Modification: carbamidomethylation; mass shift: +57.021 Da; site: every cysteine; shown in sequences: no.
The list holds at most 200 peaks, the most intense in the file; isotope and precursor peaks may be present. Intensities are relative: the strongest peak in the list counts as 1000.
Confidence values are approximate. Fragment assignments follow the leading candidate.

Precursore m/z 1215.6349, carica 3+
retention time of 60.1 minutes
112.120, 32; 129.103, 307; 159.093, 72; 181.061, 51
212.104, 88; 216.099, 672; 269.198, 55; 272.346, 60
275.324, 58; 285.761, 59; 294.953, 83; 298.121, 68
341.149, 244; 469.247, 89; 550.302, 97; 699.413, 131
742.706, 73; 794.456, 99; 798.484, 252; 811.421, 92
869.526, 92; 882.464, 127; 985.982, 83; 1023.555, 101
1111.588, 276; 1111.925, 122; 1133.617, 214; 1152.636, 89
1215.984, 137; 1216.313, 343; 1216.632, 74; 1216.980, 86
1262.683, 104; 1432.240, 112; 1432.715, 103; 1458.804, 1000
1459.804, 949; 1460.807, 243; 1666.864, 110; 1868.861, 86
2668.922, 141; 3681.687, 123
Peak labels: y7 (699.41); y8 (798.48); y9 (869.53); y11 (1133.62); y12 (1262.68); y14 (1458.80); b2 (216.10); b8 (882.46); PN internal (212.10); PNE internal (341.15); imm W (159.09); y14+i (1459.80); y14+2i (1460.81)
Sequence: SQVPNEKVGWLVEWQDYKPVEYTAVSVLAGPR (90%)
Mods: none; Formula: C168H254N42O49; Mass error: +4.2 ppm; Neutral mass: 3643.883 Da; Residues the ladder does not order: S1-Q2, V3-V8, G9-K18, P19-V20, Y22-T23, S26-R32

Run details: The origin of the sample is Homo sapiens. The peptides come from proteins digested with trypsin. Fragmentation was done with HCD.